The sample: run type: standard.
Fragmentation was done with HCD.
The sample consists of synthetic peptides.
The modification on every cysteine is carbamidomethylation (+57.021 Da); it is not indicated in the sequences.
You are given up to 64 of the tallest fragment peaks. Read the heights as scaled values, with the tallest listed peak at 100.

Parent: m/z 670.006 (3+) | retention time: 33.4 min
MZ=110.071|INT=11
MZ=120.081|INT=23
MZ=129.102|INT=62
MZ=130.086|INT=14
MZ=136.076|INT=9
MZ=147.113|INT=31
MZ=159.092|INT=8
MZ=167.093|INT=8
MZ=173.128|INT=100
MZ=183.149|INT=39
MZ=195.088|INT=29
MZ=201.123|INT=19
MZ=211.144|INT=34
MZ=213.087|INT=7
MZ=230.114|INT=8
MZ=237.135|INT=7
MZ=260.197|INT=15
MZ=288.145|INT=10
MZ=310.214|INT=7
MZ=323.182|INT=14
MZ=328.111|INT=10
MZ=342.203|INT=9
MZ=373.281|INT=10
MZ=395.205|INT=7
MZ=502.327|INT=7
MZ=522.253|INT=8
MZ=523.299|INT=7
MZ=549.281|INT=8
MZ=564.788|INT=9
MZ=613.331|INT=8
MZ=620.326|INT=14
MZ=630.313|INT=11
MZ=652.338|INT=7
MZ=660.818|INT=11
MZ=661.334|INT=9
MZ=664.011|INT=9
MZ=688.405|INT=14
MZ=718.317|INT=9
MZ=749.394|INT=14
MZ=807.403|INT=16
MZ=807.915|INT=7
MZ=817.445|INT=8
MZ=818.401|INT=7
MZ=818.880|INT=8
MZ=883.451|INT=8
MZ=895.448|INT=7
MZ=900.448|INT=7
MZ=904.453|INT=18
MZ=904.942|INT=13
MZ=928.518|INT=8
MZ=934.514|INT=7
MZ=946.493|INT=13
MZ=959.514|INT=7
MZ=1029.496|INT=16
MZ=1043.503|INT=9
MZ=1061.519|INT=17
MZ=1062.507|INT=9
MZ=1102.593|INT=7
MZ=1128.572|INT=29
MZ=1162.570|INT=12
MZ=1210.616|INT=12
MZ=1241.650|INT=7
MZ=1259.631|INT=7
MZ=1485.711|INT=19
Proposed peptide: SIGHKPEPTDEEWELIK
Confidence in the match: 99%
Other possibilities: nothing close
Elemental formula: C90H138N22O30
Theoretical neutral mass: 2006.9949 Da
Labelled peaks:
* 110.071 = Imm-H
* 129.102 = y1-H2O
* 130.086 = y1-NH3
* 147.113 = y1
* 159.092 = Imm-W
* 167.093 = internal GH-CO
* 173.128 = a2
* 195.088 = internal GH
* 201.123 = b2
* 260.197 = y2
* 323.182 = internal GHK
* 373.281 = y3
* 395.205 = b4
* 502.327 = y4
* 522.253 = y8-H2O²⁺
* 523.299 = b5
* 630.313 = y10²⁺
* 660.818 = b12²⁺
* 664.011 = p-H2O³⁺
* 688.405 = y5
* 749.394 = b7
* 807.403 = y13²⁺
* 817.445 = y6
* 895.448 = y15-H2O²⁺
* 904.453 = y15²⁺
* 946.493 = y7
* 1043.503 = y8-H2O
* 1061.519 = y8
* 1062.507 = b10
* 1162.570 = y9
* 1259.631 = y10
* 1485.711 = y12